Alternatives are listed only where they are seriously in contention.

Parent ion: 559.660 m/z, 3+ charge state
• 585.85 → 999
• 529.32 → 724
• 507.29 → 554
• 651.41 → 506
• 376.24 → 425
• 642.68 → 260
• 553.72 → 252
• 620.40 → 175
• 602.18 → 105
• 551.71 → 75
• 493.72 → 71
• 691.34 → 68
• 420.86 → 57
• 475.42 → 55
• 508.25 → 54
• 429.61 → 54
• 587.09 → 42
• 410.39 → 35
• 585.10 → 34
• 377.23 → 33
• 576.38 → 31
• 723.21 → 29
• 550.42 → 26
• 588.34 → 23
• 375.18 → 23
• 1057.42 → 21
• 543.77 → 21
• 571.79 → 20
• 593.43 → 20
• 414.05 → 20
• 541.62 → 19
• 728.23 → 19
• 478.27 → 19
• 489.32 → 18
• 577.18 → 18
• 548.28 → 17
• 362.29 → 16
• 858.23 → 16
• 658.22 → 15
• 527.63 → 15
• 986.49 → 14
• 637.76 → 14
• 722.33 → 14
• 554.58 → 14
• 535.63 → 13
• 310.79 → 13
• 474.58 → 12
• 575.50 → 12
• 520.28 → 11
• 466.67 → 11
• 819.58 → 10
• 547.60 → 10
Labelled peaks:
| m/z | ion |
|---|---|
| 376.24 | y1 +K[TMT6plex] |
| 507.29 | y2 +M |
| 620.40 | y3 +I |
| 691.34 | y4 +A |
| 410.39 | y5²⁺ +Q |
| 429.61 | b6²⁺ |
| 986.49 | b7 +Q |
| 493.72 | b7²⁺ |
| 1057.42 | b8 +A |
| 529.32 | b8²⁺ |
| 585.85 | b9²⁺ +I |
| 651.41 | b10²⁺ +M |
| 420.86 | b6-H2O²⁺ |
| 642.68 | b10-H2O²⁺ or b10-NH3²⁺ |
| 553.72 | parent-H2O³⁺ |
| 377.23 | y1+i |
| 508.25 | y2+i |
Candidates, best first:
* [TMT6plex]-EEVASLQAIMK[TMT6plex] | 99%
Theoretical neutral mass: 1675.9584 Da
Share of listed intensity explained: 84%
From protein: Rab GTPase-binding effector protein 1 (Rabep1, O35551)
Protein positions: 112-122
Protein's organism: Mus musculus
Observed mass: 1675.958 Da
Stretches of unproven order: E1-L6

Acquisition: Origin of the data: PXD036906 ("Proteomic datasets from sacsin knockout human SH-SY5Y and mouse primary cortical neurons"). Organism of origin: Mus musculus. The proteins had been digested by trypsin. Fragment ions were generated by CID. The fragment scans are low resolution (about ±0.5 m/z).